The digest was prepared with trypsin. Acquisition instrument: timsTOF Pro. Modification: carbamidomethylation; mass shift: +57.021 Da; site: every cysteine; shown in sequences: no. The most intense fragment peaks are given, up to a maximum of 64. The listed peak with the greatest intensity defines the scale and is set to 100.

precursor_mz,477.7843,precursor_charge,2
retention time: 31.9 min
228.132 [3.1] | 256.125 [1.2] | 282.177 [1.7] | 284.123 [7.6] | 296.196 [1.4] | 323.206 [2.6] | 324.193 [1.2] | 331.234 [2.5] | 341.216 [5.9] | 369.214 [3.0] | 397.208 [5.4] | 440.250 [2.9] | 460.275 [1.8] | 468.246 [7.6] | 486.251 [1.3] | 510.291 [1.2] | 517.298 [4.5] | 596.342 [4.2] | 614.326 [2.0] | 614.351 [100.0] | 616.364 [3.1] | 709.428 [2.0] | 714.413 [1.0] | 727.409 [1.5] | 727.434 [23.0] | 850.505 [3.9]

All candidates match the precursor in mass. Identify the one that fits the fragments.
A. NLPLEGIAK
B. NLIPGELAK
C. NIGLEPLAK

Which one? B, NLIPGELAK. Matching the b and y ions to the spectrum gives 4 for A, 7 for B and 3 for C.

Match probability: 0.99
Fragment matches: b2 228.132 | internal PGE 284.123 | b3-H2O 323.206 | b3-NH3 324.193 | y3 331.234 | b3 341.216 | internal IPGE 397.208 | y4 460.275 | internal PGELA 468.246 | y5 517.298 | y6-H2O 596.342 | y6 614.351 | y7-H2O 709.428 | y7 727.434